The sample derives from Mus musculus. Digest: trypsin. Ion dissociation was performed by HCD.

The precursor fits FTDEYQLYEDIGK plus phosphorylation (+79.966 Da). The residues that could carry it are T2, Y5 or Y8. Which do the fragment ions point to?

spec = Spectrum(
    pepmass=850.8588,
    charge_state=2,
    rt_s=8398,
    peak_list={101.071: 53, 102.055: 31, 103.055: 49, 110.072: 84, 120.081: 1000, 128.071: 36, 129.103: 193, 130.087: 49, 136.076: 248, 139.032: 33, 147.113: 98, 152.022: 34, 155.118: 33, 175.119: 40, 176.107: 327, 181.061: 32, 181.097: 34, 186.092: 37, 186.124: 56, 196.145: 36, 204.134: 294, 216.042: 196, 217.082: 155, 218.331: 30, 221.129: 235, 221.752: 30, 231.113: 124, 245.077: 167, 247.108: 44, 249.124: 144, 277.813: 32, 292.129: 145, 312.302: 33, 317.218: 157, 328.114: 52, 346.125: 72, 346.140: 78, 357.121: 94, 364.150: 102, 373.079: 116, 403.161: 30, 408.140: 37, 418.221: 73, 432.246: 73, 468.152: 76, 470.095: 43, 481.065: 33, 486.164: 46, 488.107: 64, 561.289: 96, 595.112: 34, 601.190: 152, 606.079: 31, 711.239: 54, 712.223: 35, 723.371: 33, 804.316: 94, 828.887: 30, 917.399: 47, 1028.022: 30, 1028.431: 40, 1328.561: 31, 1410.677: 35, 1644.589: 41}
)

The site of modification is Y8; the peptide is FTDEYQLY[+79.9663]EDIGK. On the basis of y6+ at 804.316 and y7+ at 917.399, the site that fits is Y8, not Y5. The ions b2+ at 249.124, b3+ at 364.150 and y6+ at 804.316 fit Y8 and not T2.

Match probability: 99%
Ions assigned:
147.113	y1+
204.134	y2+
317.218	y3+
432.246	y4+
561.289	y5+
804.316	y6+
917.399	y7+
249.124	b2+
364.150	b3+
129.103	y1-H2O+
130.087	y1-NH3+
186.124	y2-H2O+
1028.431	y8-NH3+
231.113	b2-H2O+
346.140	b3-H2O+
221.129	a2+
217.082	int(TD)
245.077	int(DE)
292.129	int(YQ)
328.114	int(TDE-H2O)
346.125	int(TDE)
357.121	int(LY[+79.9663])
373.079	int(Y[+79.9663]E)
408.140	int(DEY)
468.152	int(LY[+79.9663]E-H2O)
470.095	int(Y[+79.9663]ED-H2O)
486.164	int(LY[+79.9663]E)
488.107	int(Y[+79.9663]ED)
601.190	int(LY[+79.9663]ED)
101.071	immonium Q
102.055	immonium E
120.081	immonium F
136.076	immonium Y
216.042	immonium Y(ph)